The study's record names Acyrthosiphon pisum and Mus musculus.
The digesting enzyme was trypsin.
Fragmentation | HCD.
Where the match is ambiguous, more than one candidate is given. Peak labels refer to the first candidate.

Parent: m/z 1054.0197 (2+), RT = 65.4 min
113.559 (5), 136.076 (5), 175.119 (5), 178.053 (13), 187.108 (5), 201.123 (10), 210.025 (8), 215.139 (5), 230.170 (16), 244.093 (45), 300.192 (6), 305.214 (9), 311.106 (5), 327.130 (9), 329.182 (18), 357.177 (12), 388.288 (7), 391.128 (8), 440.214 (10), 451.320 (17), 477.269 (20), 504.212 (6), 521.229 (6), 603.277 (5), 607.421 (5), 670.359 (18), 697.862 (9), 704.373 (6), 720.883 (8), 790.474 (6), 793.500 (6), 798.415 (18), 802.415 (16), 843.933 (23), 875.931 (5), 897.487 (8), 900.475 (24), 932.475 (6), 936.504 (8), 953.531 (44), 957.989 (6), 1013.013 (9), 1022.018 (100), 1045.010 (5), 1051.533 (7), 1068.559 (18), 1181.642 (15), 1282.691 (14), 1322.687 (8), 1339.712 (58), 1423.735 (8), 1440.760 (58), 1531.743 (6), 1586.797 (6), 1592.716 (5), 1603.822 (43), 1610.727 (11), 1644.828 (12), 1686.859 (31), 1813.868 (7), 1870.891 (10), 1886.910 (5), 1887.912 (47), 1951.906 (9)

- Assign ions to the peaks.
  {"451.320": "y1 +K[TMTpro]", "607.421": "y2 +R", "793.500": "y3 +W", "953.531": "y4 +C[Carbamidomethyl]", "1068.559": "y5 +D", "1181.642": "y6 +L", "1282.691": "y7 +T", "1339.712": "y8 +G", "670.359": "y8²⁺", "1440.760": "y9 +T", "720.883": "y9²⁺", "1603.822": "y10 +Y", "802.415": "y10²⁺", "875.931": "y11²⁺ +M[Oxidation]", "932.475": "y12²⁺ +I", "244.093": "b3 +GAD", "357.177": "b4 +I", "504.212": "b5 +M[Oxidation]", "936.504": "y4-NH3", "1051.533": "y5-NH3", "1322.687": "y8-NH3", "1423.735": "y9-NH3", "1586.797": "y10-NH3", "1686.859": "y11-CH4SO", "843.933": "y11-CH4SO²⁺", "900.475": "y12-CH4SO²⁺", "440.214": "b5-CH4SO", "603.277": "b6-CH4SO", "1592.716": "b14-CH4SO", "329.182": "a4", "1022.018": "parent-CH4SO²⁺", "1045.010": "parent-H2O²⁺", "215.139": "internal TL", "311.106": "internal M[Oxidation]Y", "136.076": "imm Y", "305.214": "tag ion"}

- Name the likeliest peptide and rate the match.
  GADIM[Oxidation]YTGTLDC[Carbamidomethyl]WRK[TMTpro]
Posterior probability: 99%

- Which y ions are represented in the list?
  y1, y2, y3, y4, y5, y6, y7, y8, y9, y10, y11 and y12.

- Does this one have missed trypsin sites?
  Uncut after R14; total 1.